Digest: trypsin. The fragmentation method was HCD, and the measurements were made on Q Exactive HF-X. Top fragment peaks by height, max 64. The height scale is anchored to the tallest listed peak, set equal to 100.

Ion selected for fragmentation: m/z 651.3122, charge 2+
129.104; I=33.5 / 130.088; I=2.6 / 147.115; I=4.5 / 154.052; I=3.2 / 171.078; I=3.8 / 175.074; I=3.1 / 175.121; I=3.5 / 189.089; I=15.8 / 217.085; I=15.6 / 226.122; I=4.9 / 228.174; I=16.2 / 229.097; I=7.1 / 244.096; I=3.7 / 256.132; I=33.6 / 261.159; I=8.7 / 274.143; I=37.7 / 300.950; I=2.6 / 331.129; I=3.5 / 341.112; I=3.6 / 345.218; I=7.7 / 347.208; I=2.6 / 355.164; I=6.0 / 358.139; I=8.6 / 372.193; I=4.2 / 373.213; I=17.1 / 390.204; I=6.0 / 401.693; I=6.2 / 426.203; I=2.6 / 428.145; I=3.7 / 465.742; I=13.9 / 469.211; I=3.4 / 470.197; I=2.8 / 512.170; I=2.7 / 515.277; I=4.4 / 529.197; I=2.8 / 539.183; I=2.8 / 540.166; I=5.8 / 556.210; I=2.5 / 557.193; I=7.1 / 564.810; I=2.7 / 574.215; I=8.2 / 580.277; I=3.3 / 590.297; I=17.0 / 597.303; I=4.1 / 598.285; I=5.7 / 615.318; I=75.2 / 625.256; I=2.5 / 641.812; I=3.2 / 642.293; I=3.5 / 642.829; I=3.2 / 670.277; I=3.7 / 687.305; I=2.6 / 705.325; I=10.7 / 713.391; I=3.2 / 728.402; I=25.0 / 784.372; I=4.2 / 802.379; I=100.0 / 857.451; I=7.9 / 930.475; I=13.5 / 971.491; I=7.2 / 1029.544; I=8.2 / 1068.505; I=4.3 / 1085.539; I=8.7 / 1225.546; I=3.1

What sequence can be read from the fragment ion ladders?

The precursor ion at m/z 651.3122 carries charge 2+, so its neutral mass is 1300.610 Da.

Beginning at water plus a proton (19.018), read the y ions from the C-terminus:
y1 147.115: +128.097 = K
y2 261.159: +114.044 = N
y3 390.204: +129.045 = E
y5 615.318: +225.114 = maybe P + Q; order not shown
y6 728.402: +113.084 = L/I
y7 857.451: +129.049 = E
y8 971.491: +114.040 = N
y9 1085.539: +114.048 = N
The gap from the last y ion to the whole peptide (MH+) is 216.08, which corresponds to maybe C + L/I, or D + T, or E + S; order not shown

b series, read from the N-terminus, beginning at a proton (1.007):
b2 217.085: +216.078 = maybe C + L/I, or D + T, or E + S; order not shown
b3 331.129: +114.044 = N
b5 574.215: +243.086 = maybe D + Q, or E + N, or G + W; order not shown
b6 687.305: +113.090 = L/I

Result: <216.078>NNEL<225.114>ENK, incomplete where a mass is shown. L = Leu or Ile.

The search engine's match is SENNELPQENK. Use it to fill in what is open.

- SE: calculated 216.075, observed 216.078
- PQ: calculated 225.111, observed 225.114
Whole peptide: calculated 1300.590 Da, measured 1300.610.

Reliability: 99%
Peak assignments: 129.104 (y1-H2O); 130.088 (y1-NH3); 147.115 (y1); 189.089 (a2); 217.085 (b2); 261.159 (y2); 331.129 (b3); 355.164 (internal-PQE); 358.139 (internal-ENN); 372.193 (y3-H2O); 390.204 (y3); 428.145 (b4-NH3); 469.211 (internal-PQEN); 556.210 (b5-H2O); 557.193 (b5-NH3); 574.215 (b5); 597.303 (y5-H2O); 615.318 (y5); 670.277 (b6-NH3); 687.305 (b6); 728.402 (y6); 857.451 (y7); 971.491 (y8); 1068.505 (y9-NH3); 1085.539 (y9)